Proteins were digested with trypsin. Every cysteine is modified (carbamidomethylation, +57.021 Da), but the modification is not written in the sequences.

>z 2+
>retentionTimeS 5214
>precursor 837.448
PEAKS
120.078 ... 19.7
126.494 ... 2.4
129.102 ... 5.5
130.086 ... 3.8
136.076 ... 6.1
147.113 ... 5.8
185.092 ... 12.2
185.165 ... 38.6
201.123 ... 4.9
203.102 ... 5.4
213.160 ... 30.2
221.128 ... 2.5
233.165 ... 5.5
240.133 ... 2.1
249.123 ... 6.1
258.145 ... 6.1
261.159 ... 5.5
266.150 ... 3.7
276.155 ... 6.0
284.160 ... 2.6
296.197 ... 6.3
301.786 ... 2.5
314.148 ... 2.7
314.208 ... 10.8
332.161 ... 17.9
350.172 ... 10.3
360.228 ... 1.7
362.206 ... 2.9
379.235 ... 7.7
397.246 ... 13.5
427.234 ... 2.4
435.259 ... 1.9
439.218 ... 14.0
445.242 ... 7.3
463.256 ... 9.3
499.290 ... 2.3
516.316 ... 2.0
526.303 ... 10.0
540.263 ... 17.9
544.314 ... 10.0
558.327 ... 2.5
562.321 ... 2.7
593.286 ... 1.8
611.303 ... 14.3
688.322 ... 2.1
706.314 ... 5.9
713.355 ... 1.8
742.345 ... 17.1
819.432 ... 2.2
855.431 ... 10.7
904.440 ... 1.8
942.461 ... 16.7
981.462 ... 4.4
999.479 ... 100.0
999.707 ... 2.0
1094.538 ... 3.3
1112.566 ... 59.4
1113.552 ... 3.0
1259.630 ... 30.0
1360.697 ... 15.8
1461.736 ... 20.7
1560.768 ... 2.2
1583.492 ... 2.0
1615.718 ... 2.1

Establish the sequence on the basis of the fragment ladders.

The uncharged mass of the precursor at m/z 837.448 (2+) is 1672.881 Da.

Here is the y series, read from the C-terminus and starting from water plus a proton (19.018):
y1 147.113: +128.095 = K
y2 276.155: +129.042 = E
y3 439.218: +163.063 = Y
y4 540.263: +101.045 = T
y5 611.303: +71.040 = A
y6 742.345: +131.042 = M
y7 855.431: +113.086 = L/I
y8 942.461: +87.030 = S
y9 999.479: +57.018 = G
y10 1112.566: +113.087 = L/I
y11 1259.630: +147.064 = F
y12 1360.697: +101.067 = T
y13 1461.736: +101.039 = T
Delta mass, final y ion to intact peptide (MH+): 212.15 = a gap that may be L/I + V (this step gives no order)

Series: b; read from: N-terminus; start: a proton (1.007):
b2 213.160: +212.153 = a gap that may be L/I + V (this step gives no order)
b3 314.208: +101.048 = T
b5 562.321: +248.113 = a gap that may be F + T (this step gives no order)

These steps get as far as [212.153 Da]TTFLGSLMATYEK, leaving the gaps open. Leu and Ile weigh the same, so both are written L.

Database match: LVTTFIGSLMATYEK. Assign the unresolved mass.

Gap 212.153 -> LV (212.152)
Its calculated mass is 1672.875 Da, and the precursor gives 1672.881.

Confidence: 99%
Ion assignments: {"129.10": "y1-H2O", "130.09": "y1-NH3", "136.08": "imm Y", "147.11": "y1", "185.09": "int(TT-H2O)", "185.17": "a2", "201.12": "int(VT)", "203.10": "int(TT)", "213.16": "b2", "221.13": "int(TF-CO)", "233.17": "int(FI-CO)", "249.12": "int(TF)", "258.15": "y2-H2O", "261.16": "int(FI)", "276.16": "y2", "296.20": "b3-H2O", "314.21": "b3", "332.16": "int(SLM)", "350.17": "int(TTF)", "362.21": "int(TFI)", "397.25": "b4-H2O", "439.22": "y3", "463.26": "int(TTFI)", "540.26": "y4", "544.31": "b5-H2O", "562.32": "b5", "593.29": "y5-H2O", "611.30": "y5", "742.35": "y6", "855.43": "y7", "942.46": "y8", "981.46": "y9-H2O", "999.48": "y9", "1112.57": "y10", "1259.63": "y11", "1360.70": "y12", "1461.74": "y13"}